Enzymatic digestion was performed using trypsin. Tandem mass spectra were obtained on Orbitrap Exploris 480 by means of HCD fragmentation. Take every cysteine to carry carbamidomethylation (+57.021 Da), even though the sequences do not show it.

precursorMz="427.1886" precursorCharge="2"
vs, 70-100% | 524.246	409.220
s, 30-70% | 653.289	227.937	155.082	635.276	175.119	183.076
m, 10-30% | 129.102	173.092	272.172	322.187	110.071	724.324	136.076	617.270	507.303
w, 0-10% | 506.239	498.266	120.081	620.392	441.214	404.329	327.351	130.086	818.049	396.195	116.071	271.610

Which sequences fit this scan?
1. EAEDSFR, secure

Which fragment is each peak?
{"imm(F)": 120.081, "a2": 173.092, "y1": 175.119, "b2-H2O": 183.076, "y2": 322.187, "y3": 409.220, "y4-H2O": 506.239, "y4": 524.246, "y5-H2O": 635.276, "y5": 653.289, "y6": 724.324}

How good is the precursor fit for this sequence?
Expected m/z 427.1880; deviation +1.5 ppm.

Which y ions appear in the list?
y1, y2, y3, y4, y5 and y6.

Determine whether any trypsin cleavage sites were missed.
No.

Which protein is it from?
Protein kinase C and casein kinase substrate in neurons protein 2 isoform X1 (Pacsin2, A0AAX6P7Y8, Heterocephalus glaber), residues 133 to 139.